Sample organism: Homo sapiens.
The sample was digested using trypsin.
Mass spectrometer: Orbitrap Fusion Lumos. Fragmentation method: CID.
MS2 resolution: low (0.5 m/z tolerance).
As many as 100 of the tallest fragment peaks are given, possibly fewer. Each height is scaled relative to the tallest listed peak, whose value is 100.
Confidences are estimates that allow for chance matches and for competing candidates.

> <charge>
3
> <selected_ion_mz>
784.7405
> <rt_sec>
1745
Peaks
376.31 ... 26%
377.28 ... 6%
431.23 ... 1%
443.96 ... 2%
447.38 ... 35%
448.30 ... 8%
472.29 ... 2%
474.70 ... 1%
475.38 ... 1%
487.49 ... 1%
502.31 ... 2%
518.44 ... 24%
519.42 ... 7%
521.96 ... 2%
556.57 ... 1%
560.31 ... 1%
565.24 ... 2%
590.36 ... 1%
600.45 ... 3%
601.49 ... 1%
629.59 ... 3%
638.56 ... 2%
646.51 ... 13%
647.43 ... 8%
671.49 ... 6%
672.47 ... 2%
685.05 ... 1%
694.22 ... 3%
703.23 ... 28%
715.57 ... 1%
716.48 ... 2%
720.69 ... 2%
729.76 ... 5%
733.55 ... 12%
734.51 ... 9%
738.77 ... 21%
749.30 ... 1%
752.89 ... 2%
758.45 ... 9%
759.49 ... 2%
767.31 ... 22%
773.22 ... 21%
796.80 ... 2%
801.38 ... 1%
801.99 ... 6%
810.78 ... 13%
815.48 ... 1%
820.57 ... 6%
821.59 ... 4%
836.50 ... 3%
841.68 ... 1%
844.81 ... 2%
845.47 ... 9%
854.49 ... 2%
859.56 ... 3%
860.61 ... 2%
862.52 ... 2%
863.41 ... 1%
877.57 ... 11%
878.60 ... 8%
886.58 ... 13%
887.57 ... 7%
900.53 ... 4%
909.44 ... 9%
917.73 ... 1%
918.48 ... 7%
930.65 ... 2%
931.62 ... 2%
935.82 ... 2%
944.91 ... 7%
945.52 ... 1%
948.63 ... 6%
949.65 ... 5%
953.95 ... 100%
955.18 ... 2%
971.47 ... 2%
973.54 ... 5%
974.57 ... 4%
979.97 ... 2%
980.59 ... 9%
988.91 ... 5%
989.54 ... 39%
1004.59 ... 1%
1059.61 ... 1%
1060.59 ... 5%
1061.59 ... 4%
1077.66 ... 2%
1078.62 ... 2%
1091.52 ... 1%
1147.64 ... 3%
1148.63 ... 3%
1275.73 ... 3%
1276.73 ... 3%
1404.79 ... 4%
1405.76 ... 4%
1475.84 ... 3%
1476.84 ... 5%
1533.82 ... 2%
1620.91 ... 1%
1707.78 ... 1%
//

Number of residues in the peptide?
Length: 20 residues.

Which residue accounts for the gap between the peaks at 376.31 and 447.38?
The difference is 71.07, which corresponds to alanine (A), residue mass 71.04.

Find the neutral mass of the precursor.
2351.200 Da = 3 × (m/z − 1.00728).

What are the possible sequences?
#1 (+229.16)-LEQASGASSSQEAGSSQAAK(+229.16)	0.99

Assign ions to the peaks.
  376.31 y1
  377.28 y1 isotope
  447.38 y2
  448.30 y2 isotope
  472.29 b2
  518.44 y3
  519.42 y3 isotope
  600.45 b3
  646.51 y4
  671.49 b4
  672.47 b4 isotope
  703.23 b12(2+)
  733.55 y5
  738.77 b13(2+)
  758.45 b5
  759.49 b5 isotope
  767.31 b14(2+)
  810.78 b15(2+)
  820.57 y6
  821.59 y6 isotope
  859.56 y7-18
  877.57 y7
  878.60 y7 isotope
  886.58 b7
  887.57 b7 isotope
  931.62 y8-17
  948.63 y8
  973.54 b8
  1147.64 b10
  1275.73 b11
  1404.79 b12
  1475.84 b13

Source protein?
tRNA-splicing endonuclease subunit Sen34 (TSEN34, Q9BSV6), residues 127 to 146.

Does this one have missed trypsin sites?
There are none.

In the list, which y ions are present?
y1, y2, y3, y4, y5, y6, y7 and y8.